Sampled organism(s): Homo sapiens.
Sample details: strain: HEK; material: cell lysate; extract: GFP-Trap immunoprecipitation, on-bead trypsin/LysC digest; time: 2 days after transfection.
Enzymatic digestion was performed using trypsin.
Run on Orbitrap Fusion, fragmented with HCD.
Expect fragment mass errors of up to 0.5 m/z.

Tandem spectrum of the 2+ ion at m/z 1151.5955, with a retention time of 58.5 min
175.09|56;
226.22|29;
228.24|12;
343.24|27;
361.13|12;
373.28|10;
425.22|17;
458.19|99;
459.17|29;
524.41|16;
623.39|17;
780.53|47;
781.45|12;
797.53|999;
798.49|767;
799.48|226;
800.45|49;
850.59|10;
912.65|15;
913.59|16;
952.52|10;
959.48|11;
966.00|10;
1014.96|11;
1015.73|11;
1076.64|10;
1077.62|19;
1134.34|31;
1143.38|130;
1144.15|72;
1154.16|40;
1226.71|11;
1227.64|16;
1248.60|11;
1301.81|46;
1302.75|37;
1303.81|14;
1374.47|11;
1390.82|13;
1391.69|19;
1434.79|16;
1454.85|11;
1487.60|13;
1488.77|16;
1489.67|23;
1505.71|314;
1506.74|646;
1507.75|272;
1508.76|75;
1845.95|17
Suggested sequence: ARDDYKTLINAEDPPMVVVR
Probability correct: 0.99
Mods: none
Calculated monoisotopic mass: 2301.1787 Da
Protein's organism: Homo sapiens
Peaks accounted for: y_1 175.09, b_3 343.24, y_3 373.28, b_4 458.19, b_4 M+1 459.17, y_7-17 780.53, y_7-17 M+1 781.45, y_7 797.53, precursor-17^2 1143.38, y_13-18 1434.79, b_13 1505.71